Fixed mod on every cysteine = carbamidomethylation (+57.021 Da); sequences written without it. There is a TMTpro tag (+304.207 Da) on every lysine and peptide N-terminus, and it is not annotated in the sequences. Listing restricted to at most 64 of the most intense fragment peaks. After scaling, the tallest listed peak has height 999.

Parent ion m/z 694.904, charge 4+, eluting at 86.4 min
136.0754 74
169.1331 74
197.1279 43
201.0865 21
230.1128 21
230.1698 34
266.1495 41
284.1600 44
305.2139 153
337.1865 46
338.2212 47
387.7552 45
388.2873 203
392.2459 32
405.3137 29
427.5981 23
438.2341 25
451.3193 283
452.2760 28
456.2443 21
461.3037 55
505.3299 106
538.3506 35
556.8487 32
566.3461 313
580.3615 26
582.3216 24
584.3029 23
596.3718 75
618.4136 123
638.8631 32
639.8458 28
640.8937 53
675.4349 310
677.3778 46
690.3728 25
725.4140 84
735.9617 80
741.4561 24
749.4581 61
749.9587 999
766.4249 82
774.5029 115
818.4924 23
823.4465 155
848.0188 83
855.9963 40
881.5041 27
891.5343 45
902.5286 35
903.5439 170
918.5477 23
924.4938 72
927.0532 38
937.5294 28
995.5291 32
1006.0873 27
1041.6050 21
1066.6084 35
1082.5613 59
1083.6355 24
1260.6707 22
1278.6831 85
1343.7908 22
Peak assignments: b8++ (749.96), y2 (566.35), b4 (675.43), y1 (451.32), b6 (903.54), y5 (823.45), intact tag (305.21), b3 (618.41), b5 (774.50), b2 (505.33), y10 (1278.68), int. EYK (725.41), b10++ (848.02), y4 (766.42), int. YK (596.37), int. PV-CO (169.13), imm Y (136.08), y6 (924.49), y8 (1082.56), y3-H2O (677.38), b11++ (891.53), int. PVS (284.16), int. PV (197.13), int. PVS-H2O (266.15), y11++ (856.00), b12++ (927.05), b7 (1066.61), y7 (995.53), b1 (392.25), y12++ (937.53), y10++ (639.85), b14++ (1006.09), b12-NH3++ (918.55), y10-H2O (1260.67), b15++ (1041.61), int. AE (201.09), int. ATG (230.11), int. PVSAT (456.24)
Ranking:
1. SLIGVEYKPVSATGAEDK (very high)
Modifications: only the fixed ones
Calculated monoisotopic mass: 2775.5840 Da
Share of listed intensity explained: 79%
Protein: Bifunctional glutamate/proline--tRNA ligase (EPRS1, P07814)
Position in protein: 944-961
Protein's organism: Homo sapiens
Residues the ladder does not order: P9-V10

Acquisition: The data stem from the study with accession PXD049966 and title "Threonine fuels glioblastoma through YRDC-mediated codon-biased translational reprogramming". The material is from Homo sapiens. Conditions of this sample: strain: GSC456; material: glioblastoma stem cells; health: glioblastoma; fraction: 04. Protein digestion was performed with trypsin. Spectra were recorded on Orbitrap Fusion Lumos using HCD fragmentation.